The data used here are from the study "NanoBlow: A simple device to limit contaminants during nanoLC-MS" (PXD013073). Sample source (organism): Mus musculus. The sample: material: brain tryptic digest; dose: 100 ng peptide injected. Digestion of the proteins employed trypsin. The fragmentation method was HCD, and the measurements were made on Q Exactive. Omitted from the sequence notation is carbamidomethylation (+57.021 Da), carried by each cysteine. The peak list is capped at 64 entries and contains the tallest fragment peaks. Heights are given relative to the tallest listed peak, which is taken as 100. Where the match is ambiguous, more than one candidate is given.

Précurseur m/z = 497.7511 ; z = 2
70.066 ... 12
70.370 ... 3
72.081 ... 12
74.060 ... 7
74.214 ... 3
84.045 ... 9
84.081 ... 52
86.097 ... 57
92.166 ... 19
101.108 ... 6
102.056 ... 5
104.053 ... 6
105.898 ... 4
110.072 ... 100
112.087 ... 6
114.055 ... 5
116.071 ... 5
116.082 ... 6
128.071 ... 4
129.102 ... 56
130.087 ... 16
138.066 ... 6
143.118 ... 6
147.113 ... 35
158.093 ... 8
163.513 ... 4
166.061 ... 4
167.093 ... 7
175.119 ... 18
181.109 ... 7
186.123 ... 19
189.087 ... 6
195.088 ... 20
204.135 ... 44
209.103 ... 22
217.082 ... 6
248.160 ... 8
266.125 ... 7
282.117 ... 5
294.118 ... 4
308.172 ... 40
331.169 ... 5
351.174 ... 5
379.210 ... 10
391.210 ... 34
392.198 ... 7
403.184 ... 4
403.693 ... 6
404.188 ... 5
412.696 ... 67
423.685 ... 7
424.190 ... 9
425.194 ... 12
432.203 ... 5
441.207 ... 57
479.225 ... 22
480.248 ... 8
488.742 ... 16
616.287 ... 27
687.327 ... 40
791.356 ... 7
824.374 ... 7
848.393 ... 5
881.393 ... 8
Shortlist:
  IGHAHSGMGK (90%)
Modifications: none | Chemical formula: C41H67N15O12S | Bonds covered: 8 of 9 | Order not fixed by the main ion series: G7-M8
What each peak is:
  84.081 immonium K-NH3
  86.097 immonium L/I
  101.108 immonium K
  104.053 immonium M
  110.072 immonium H
  129.102 y1-H2O
  130.087 y1-NH3
  143.118 a2
  147.113 y1
  167.093 int(GH-CO)
  181.109 int(HA-CO)
  186.123 y2-H2O
  195.088 int(GH)
  204.135 y2
  209.103 int(HA)
  266.125 int(GHA)
  308.172 b3
  379.210 b4
  392.198 y4
  403.184 int(GHAH)
  403.693 y8-H2O++
  404.188 y8-NH3++
  412.696 y8++
  432.203 y9-H2O++
  441.207 y9++
  479.225 y5
  488.742 p-H2O++
  616.287 y6
  687.327 y7
  791.356 b8
  824.374 y8
  848.393 b9
  881.393 y9